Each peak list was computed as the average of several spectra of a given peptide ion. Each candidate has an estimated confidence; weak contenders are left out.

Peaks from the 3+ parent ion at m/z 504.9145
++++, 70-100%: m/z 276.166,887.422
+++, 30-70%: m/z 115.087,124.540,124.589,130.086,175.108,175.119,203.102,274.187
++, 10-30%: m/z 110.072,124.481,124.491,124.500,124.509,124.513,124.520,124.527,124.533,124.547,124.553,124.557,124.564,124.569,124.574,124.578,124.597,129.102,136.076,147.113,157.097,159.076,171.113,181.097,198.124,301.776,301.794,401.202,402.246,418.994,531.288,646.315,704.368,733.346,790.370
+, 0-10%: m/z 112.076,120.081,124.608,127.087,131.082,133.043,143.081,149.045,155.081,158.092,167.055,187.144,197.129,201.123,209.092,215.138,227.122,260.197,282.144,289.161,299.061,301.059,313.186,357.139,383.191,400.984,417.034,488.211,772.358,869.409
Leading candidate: TTPTPQPGSDEINR - 0.99
Mods: none
Calculated mass: 1511.7216 Da
Backbone bonds with an ion: 10 of 13
Residues the ladder does not order: P3-T4, P5-Q6
Fragment assignments: 158.092 y1-NH3, 175.108 a2, 175.119 y1, 203.102 b2, 282.144 b3-H2O, 289.161 y2, 357.139 int(PGSD), 383.191 b4-H2O, 401.202 b4, 402.246 y3, 531.288 y4, 646.315 y5, 733.346 y6, 772.358 y7-H2O, 790.370 y7, 869.409 y8-H2O, 887.422 y8

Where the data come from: Species sampled: Escherichia coli. Fragmentation used: HCD.